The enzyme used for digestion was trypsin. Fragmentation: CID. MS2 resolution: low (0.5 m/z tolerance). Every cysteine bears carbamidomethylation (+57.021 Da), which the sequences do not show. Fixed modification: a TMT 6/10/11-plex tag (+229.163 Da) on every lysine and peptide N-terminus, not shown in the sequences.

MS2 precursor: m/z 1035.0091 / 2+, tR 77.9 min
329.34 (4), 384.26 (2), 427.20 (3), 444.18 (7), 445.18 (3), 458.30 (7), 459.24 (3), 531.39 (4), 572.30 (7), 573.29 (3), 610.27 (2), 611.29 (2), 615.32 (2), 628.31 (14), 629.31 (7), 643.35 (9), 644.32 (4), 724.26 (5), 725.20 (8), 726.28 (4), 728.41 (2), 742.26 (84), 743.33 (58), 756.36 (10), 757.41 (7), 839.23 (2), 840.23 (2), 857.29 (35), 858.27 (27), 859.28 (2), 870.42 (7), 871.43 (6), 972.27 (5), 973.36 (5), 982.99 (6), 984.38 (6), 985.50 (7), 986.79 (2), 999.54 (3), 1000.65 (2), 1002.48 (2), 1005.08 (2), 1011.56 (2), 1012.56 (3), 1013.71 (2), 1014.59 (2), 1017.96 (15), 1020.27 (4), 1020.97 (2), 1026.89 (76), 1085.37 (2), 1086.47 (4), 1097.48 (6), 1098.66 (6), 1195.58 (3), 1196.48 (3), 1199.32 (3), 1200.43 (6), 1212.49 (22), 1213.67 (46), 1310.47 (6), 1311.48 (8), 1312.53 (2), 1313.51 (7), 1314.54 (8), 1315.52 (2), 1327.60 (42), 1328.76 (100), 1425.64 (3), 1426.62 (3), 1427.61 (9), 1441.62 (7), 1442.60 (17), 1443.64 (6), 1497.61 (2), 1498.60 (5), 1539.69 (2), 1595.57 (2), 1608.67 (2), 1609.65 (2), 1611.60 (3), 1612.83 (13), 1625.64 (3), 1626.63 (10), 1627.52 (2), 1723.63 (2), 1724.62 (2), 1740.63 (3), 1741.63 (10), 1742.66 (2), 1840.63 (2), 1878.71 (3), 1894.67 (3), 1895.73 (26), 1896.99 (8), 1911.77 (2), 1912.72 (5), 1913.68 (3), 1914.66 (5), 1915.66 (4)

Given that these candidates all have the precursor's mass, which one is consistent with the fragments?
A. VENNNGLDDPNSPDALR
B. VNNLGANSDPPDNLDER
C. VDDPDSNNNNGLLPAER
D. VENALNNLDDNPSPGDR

(D)
Matched fragment ions of the b and y series: 15 for A, 8 for B, 13 for C and 26 for D.

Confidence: near certain
Ions assigned:
- y4-NH3, 427.20
- y4, 444.18
- b2, 458.30
- b2 iso1, 459.24
- b3, 572.30
- b3 iso1, 573.29
- y6-H2O, 610.27
- y6-NH3, 611.29
- a4, 615.32
- y6, 628.31
- y6 iso1, 629.31
- b4, 643.35
- b4 iso1, 644.32
- y7-H2O, 724.26
- y7-NH3, 725.20
- y7-NH3 iso1, 726.28
- a5, 728.41
- y7, 742.26
- b5, 756.36
- y8-H2O, 839.23
- y8, 857.29
- b6, 870.42
- y9, 972.27
- b7, 984.38
- p-NH3++, 1026.89
- y10, 1085.37
- b8, 1097.48
- b9-NH3, 1195.58
- b9, 1212.49
- b10-NH3, 1310.47
- y12, 1313.51
- b10, 1327.60
- b11, 1441.62
- y14, 1497.61
- b13-NH3, 1608.67
- b13-NH3 iso1, 1609.65
- y15, 1611.60
- b13, 1625.64
- y16-NH3, 1723.63
- y16-NH3 iso1, 1724.62
- y16, 1740.63